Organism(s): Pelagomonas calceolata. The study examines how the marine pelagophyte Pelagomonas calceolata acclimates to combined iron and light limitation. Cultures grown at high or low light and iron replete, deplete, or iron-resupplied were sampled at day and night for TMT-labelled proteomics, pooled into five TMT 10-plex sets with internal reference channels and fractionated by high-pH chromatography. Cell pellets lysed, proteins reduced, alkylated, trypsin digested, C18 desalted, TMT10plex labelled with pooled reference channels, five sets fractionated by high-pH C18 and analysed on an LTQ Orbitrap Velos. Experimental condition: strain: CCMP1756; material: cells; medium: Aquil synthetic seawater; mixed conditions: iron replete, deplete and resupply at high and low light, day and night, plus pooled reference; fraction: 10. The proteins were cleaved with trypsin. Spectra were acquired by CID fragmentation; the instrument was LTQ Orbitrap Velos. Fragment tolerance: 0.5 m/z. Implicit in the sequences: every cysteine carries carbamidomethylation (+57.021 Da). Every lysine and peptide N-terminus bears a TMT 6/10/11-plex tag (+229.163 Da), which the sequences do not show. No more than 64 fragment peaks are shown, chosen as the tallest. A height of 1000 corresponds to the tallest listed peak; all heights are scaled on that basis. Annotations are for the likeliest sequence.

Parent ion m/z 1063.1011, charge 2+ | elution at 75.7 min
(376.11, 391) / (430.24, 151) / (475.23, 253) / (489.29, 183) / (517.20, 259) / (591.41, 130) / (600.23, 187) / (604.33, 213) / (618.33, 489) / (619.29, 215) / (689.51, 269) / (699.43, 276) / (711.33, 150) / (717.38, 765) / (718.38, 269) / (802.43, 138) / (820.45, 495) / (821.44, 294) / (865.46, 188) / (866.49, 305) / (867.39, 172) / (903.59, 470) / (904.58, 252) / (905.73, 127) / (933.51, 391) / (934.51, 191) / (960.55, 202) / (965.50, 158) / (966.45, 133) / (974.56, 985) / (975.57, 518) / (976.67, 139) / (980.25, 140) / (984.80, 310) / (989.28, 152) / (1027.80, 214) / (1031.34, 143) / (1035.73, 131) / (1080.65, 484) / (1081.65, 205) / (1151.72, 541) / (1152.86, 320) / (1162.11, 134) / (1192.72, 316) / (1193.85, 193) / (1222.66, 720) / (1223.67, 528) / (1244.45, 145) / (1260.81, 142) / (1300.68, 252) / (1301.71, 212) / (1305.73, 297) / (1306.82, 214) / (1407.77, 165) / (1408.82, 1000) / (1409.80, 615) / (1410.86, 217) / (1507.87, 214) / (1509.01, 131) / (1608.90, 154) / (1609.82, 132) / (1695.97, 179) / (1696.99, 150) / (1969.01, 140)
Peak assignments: 376.11 y1 +K, 475.23 y2 +V, 604.33 y3 +E, 820.45 y5 +SE, 933.51 y6 +L, 1080.65 y7 +F, 1151.72 y8 +A, 1222.66 y9 +A, 1408.82 y10 +W, 1507.87 y11 +V, 1608.90 y12 +T, 1695.97 y13 +S, 430.24 b2 +SL, 517.20 b3 +S, 618.33 b4 +T, 717.38 b5 +V, 903.59 b6 +W, 974.56 b7 +A, 1192.72 b9 +AF, 1305.73 b10 +L, 802.43 y5-H2O, 600.23 b4-H2O, 699.43 b5-H2O, 489.29 a3, 689.51 a5, 619.29 b4 isotope, 718.38 b5 isotope, 821.44 y5 isotope, 904.58 b6 isotope, 934.51 y6 isotope, 975.57 b7 isotope, 1081.65 y7 isotope, 1152.86 y8 isotope, 1193.85 b9 isotope, 1223.67 y9 isotope, 1306.82 b10 isotope, 1409.80 y10 isotope, 1509.01 y11 isotope, 1609.82 y12 isotope, 1696.99 y13 isotope
Interpretation: SLSTVWAAFLSEEVK (firm)
Modified residues: only the fixed ones
Formula: C93[13C]8H159N19[15N]2O28
Monoisotopic mass: 2124.1873 Da
Share of listed intensity explained: 77%